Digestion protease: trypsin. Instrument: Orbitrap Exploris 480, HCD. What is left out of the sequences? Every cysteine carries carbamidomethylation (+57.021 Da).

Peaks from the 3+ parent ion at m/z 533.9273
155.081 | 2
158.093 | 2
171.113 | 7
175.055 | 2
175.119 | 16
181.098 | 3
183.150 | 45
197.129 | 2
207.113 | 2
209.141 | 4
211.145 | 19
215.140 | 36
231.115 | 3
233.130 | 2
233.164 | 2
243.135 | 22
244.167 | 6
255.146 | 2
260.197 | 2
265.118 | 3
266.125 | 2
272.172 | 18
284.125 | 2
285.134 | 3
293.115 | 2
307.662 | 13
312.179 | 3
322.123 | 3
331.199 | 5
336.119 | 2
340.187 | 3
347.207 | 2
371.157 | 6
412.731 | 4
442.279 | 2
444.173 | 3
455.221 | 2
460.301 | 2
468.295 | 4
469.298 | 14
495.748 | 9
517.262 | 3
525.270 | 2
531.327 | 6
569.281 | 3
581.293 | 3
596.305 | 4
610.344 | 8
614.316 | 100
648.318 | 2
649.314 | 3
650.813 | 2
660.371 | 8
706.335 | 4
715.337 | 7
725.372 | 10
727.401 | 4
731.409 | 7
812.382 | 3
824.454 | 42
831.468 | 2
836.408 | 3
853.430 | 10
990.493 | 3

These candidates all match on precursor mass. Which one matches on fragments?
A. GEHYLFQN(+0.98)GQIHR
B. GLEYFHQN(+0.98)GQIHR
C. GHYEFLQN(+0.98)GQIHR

GLEYFHQN(+0.98)GQIHR (B). Matched b and y ions per candidate: 5 for A, 11 for B and 5 for C.

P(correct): 99%
Assigned peaks: y1 (175.119) | y6 (725.372) | y7 (853.430) | y8++ (495.748) | y5 (610.344) | y11++ (715.337) | b2 (171.113) | y11-H2O++ (706.335) | y8 (990.493) | y9++ (569.281) | y2 (312.179) | y7-NH3 (836.408) | y1-NH3 (158.093) | y10++ (650.813)